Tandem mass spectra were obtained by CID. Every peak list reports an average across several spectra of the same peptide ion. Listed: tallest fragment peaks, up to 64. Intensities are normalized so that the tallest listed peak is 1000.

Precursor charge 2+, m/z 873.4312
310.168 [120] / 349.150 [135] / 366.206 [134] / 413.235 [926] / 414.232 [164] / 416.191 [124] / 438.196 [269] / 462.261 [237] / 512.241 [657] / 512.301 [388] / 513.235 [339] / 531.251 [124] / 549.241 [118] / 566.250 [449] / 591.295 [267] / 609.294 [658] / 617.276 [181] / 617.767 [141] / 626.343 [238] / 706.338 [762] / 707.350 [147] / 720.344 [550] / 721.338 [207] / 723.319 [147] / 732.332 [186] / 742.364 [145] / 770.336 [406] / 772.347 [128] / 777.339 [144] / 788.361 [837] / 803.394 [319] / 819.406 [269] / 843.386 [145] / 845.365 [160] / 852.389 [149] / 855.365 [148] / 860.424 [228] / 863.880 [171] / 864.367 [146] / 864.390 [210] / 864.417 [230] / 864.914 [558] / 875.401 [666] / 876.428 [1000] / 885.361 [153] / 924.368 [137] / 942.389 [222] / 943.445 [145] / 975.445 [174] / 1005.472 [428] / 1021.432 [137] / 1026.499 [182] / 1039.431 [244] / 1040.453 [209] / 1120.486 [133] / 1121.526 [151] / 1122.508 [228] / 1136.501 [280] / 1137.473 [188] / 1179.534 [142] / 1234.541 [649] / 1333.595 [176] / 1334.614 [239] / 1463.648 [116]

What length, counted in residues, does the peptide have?
Residue count: 16.

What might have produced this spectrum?
AVLEVNDEGVEETSVR
P(correct): 0.99

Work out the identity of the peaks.
  876.428 y8
  413.235 b4
  788.361 y14++
  1234.541 y11
  864.914 p-NH3++
  720.344 y6
  1005.472 y9
  512.301 b5
  819.406 y7
  591.295 y5
  1334.614 y12 isotope
  626.343 b6
  462.261 y4
  864.417 p-H2O++
  721.338 y6 isotope
  1026.499 b10
  1333.595 y12
  414.232 b4 isotope
  852.389 b8-H2O
  723.319 y13-NH3++
  617.767 y11++
  1120.486 y10

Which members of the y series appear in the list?
y4, y5, y6, y7, y8, y9, y10, y11, y12 and y14.